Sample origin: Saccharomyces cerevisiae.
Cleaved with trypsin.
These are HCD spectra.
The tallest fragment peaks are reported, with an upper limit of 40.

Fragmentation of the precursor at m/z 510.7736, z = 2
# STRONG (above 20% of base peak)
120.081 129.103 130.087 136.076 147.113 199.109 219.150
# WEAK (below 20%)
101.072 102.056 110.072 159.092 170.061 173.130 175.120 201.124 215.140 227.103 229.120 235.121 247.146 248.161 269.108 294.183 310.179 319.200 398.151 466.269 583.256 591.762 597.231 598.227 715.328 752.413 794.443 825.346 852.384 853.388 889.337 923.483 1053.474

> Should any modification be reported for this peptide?
None to report.

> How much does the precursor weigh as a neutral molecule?
Neutral mass = 2 × (m/z − 1.00728) = 1019.533 Da.

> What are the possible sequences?
PENTLFATK
Posterior probability: 0.99

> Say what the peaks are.
| m/z | ion |
|---|---|
| 102.056 | imm(E) |
| 120.081 | imm(F) |
| 129.103 | y_1-H2O |
| 130.087 | y_1-NH3 |
| 147.113 | y_1 |
| 199.109 | a_2 |
| 215.140 | TL internal |
| 227.103 | b_2 |
| 248.161 | y_2 |
| 319.200 | y_3 |
| 466.269 | y_4 |
| 794.443 | y_7 |
| 923.483 | y_8 |

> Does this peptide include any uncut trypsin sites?
The peptide contains none.

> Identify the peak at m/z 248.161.
Identity of m/z 248.161: y_2 - the last 2 residues (TK), charge 1+.

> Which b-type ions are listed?
b2.

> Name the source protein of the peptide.
Import motor subunit, mitochondrial (SSC1, P0CS90), residues 90 to 98.